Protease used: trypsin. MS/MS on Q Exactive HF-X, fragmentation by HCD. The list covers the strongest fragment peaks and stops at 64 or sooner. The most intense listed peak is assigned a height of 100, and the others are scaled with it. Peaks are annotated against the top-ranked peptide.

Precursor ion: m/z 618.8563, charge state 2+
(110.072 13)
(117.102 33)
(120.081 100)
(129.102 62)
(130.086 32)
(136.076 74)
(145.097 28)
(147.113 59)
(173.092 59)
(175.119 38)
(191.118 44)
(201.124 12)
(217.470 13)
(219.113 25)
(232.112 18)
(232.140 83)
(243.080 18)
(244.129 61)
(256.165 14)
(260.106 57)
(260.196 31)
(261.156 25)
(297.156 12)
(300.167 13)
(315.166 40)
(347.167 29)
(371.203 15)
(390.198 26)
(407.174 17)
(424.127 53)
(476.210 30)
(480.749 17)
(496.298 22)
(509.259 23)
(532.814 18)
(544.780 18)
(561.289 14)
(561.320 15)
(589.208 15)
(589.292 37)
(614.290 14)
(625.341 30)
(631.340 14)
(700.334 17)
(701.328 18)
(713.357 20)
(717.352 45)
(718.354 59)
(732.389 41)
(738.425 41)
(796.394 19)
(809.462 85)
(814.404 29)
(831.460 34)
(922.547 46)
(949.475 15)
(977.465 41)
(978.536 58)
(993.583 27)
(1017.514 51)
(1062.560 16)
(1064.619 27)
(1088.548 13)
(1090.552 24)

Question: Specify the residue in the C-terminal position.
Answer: Arginine, R.

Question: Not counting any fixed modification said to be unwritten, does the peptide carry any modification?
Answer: No, there is none to report.

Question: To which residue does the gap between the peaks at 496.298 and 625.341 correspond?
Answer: Gap 129.043: glutamate (E), residue mass 129.043.

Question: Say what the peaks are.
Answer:
175.119: y1 +R
496.298: y4 +HIA
625.341: y5 +E
738.425: y6 +L
809.462: y7 +A
922.547: y8 +L
993.583: y9 +A
1064.619: y10 +A
532.814: y10++
173.092: b2 +TA
244.129: b3 +A
315.166: b4 +A
297.156: b4-H2O
145.097: a2
256.165: int(AAL)
110.072: immonium H

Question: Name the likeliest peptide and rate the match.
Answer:
* TAAALALEHIAR (prob. 99%)
Probable co-eluting peptide: DRNDLVTYLK [z=2] - y1 147.113, y2 260.196, b5 614.290, b6 713.357, b7 814.404, b8 977.465, b9 1090.552